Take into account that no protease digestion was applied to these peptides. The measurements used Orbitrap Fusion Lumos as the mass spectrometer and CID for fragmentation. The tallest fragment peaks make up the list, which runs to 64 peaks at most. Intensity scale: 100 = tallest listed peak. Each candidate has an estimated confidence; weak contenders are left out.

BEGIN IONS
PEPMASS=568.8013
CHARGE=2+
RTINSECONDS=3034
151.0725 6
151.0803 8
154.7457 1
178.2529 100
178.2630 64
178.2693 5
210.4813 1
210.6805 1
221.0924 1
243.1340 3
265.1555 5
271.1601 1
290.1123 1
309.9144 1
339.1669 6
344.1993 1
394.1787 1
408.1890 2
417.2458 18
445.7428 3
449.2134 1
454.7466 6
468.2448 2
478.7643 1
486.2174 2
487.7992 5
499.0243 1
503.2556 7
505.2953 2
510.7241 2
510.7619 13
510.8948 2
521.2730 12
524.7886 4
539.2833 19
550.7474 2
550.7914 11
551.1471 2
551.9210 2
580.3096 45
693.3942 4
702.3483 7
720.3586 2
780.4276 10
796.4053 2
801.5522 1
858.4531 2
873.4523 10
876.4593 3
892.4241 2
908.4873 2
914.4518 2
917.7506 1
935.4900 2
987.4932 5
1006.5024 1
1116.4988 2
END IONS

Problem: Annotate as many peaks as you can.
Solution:
| m/z | ion |
|---|---|
| 243.1340 | y(2)-H2O |
| 339.1669 | b(3)-H2O |
| 417.2458 | y(3) |
| 445.7428 | y(7)-H2O^2+ |
| 449.2134 | YRE internal |
| 454.7466 | y(7)^2+ |
| 503.2556 | b(8)^2+ |
| 539.2833 | b(5)-H2O |
| 580.3096 | y(4) |
| 693.3942 | y(5) |
| 702.3483 | b(6)-H2O |
| 720.3586 | b(6) |
| 780.4276 | y(6) |
| 858.4531 | b(7)-H2O |
| 876.4593 | b(7) |
| 908.4873 | y(7) |
| 987.4932 | b(8)-H2O |

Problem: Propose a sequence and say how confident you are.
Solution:
#1 EVQSLYREI, probability 99%

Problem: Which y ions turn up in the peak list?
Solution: y3, y4, y5, y6 and y7.